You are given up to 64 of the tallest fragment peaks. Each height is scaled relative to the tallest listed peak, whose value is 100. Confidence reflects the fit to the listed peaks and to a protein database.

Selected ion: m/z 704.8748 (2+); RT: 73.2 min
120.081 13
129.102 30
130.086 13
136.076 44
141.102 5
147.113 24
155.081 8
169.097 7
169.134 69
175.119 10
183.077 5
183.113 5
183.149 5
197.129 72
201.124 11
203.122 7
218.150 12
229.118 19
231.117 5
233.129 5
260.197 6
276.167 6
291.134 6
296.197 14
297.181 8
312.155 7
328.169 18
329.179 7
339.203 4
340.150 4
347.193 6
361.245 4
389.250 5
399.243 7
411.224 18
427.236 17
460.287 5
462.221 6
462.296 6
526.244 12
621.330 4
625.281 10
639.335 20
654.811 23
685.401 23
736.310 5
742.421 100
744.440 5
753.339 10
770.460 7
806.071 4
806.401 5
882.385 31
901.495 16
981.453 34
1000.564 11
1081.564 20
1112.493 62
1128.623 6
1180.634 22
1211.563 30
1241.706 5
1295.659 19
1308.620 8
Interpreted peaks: y(7) 742.421; y(6) 685.401; y(11) 1180.634; y(10) 1081.564; y(12) 1295.659; b(2) 229.118; a(2) 201.124; y(1) 175.119; y(2) 276.167; y(4) 460.287; y(3) 389.250; internal-N[Ammonia-loss]EI 340.150
Putative peptide: IDVN[Ammonia-loss]EIGPQALTR
Match probability: 0.70
Close rivals: something else - 0.30

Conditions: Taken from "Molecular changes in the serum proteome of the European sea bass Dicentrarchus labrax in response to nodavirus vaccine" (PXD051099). In terms of species, the sample is from Dicentrarchus labrax. Digested with trypsin. Instrument for these spectra: Orbitrap Exploris 480.